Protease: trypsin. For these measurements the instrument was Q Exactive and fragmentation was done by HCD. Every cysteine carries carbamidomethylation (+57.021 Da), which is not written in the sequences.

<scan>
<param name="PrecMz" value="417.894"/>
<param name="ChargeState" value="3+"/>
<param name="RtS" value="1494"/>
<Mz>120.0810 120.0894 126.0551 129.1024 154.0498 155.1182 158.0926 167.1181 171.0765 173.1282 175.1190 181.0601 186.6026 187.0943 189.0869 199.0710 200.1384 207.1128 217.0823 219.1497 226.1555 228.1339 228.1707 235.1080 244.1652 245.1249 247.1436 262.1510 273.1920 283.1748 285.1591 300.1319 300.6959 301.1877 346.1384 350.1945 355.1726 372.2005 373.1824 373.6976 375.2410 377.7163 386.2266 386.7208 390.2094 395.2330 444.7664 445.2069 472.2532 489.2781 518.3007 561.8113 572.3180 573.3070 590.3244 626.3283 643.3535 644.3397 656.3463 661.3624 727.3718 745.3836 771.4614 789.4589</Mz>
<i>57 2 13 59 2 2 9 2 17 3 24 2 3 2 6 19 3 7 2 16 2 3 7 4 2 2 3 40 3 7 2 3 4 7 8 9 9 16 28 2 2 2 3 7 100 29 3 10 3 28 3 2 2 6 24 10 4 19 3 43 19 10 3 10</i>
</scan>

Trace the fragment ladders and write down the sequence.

The precursor ion at m/z 417.894 carries charge 3+, so its neutral mass is 1250.660 Da.

Start at 19.018 (water plus a proton) and follow the y series from the C-terminus:
y1 175.1190: +156.1012 = R
y2 262.1510: +87.0320 = S
y3 390.2094: +128.0584 = Q
y4 489.2781: +99.0687 = V
y5 590.3244: +101.0463 = T
y6 661.3624: +71.0380 = A
y7 789.4589: +128.0965 = K
MH+ - last y ion: 462.21 = unidentified residues

Together the steps give [462.21 Da]KATVQSR, with each open stretch written as its mass.

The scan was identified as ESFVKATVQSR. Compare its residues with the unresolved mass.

- ESFV: calculated 462.211, observed 462.21
The whole peptide comes to 1250.662 Da, against 1250.660 measured.

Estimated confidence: 99%
Peak labels: 390.21 (y3); 120.08 (imm(F)); 661.36 (y6); 262.15 (y2); 395.23 (y7++); 489.28 (y4); 373.18 (y3-NH3); 175.12 (y1); 590.32 (y5); 199.07 (b2-H2O); 644.34 (b6-H2O); 372.20 (y3-H2O); 219.15 (FV-CO internal); 445.21 (b4-H2O); 789.46 (y7); 745.38 (b7-H2O); 158.09 (y1-NH3); 346.14 (b3-H2O); 301.19 (KAT internal); 207.11 (SF-CO internal); 283.17 (KAT-H2O internal); 386.72 (y7-NH3++); 228.17 (VK internal); 189.09 (a2); 573.31 (b5-H2O); 643.35 (y6-H2O); 235.11 (SF internal); 444.77 (y8++); 200.14 (KA internal); 386.23 (y7-H2O++); 472.25 (y4-NH3); 228.13 (VQ internal); 186.60 (y3-H2O++); 247.14 (FV internal); 518.30 (y9++); 561.81 (y10++); 187.09 (y3-NH3++); 572.32 (y5-H2O); 217.08 (b2); 375.24 (FVK internal); 245.12 (y2-NH3)